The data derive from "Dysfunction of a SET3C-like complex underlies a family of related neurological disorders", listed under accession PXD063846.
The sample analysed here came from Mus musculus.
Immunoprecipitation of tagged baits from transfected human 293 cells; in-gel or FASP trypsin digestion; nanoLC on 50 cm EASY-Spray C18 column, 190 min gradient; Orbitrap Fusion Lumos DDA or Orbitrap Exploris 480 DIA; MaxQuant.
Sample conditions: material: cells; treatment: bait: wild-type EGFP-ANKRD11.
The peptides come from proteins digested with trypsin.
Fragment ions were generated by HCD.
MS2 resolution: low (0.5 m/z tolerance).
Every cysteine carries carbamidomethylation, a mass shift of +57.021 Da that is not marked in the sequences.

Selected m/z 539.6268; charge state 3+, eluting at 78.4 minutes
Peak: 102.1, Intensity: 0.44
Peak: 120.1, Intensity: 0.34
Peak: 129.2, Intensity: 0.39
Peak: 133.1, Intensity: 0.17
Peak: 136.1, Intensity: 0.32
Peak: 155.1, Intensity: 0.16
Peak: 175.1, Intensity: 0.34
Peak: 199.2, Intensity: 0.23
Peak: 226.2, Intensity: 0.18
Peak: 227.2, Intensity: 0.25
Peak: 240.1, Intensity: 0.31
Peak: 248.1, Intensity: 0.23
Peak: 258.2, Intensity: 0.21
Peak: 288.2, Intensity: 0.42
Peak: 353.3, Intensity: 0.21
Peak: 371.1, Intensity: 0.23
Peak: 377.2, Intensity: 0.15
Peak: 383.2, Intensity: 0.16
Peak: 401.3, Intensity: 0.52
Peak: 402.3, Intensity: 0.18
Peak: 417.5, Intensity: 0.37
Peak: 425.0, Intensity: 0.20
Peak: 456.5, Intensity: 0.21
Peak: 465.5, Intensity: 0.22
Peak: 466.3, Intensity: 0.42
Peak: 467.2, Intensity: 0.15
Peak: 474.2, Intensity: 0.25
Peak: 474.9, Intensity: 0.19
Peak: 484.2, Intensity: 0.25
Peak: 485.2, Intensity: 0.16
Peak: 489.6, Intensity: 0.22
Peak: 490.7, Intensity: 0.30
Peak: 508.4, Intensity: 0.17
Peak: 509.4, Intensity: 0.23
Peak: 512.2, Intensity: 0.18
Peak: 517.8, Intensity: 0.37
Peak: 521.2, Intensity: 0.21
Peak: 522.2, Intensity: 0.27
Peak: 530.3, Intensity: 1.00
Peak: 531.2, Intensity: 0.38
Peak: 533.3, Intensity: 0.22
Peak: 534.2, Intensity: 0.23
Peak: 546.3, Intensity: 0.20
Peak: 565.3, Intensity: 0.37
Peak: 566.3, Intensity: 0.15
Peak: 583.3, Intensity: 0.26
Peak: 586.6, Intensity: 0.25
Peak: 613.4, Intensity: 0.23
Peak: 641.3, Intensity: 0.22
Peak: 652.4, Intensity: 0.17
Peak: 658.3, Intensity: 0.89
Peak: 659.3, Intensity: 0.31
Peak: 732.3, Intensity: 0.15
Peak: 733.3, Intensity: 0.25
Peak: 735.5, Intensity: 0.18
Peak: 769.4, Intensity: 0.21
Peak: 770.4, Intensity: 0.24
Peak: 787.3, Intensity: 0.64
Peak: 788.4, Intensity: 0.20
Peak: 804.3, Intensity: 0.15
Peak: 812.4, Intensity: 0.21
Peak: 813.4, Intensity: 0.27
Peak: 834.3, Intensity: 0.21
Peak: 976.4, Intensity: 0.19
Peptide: EKLIVSCEQEILR [near certain]
Modifications: only the fixed ones; Chemical formula: C69H121N19O23S; Error: -1.1 ppm; Share of listed intensity explained: 53%; Protein match: Ankyrin repeat domain-containing protein 11 (Ankrd11, E9Q4F7); Position in protein: 2504-2516; Taxon: Mus musculus
Peak identities: 530.3 (y4); 658.3 (y5); 787.3 (y6); 401.3 (y3); 102.1 (a1); 466.3 (b4-H2O); 288.2 (y2); 531.2 (y4 isotope); 565.3 (b5-H2O); 517.8 (y8++); 175.1 (y1); 659.3 (y5 isotope); 583.3 (b5); 474.2 (y7++); 484.2 (b4); 770.4 (y6-NH3); 371.1 (b3); 641.3 (y5-NH3); 258.2 (b2); 812.4 (b7-H2O); 353.3 (b3-H2O); 788.4 (y6 isotope); 512.2 (y4-H2O); 402.3 (y3 isotope); 735.5 (y12-H2O++); 652.4 (b6-H2O); 383.2 (y3-H2O)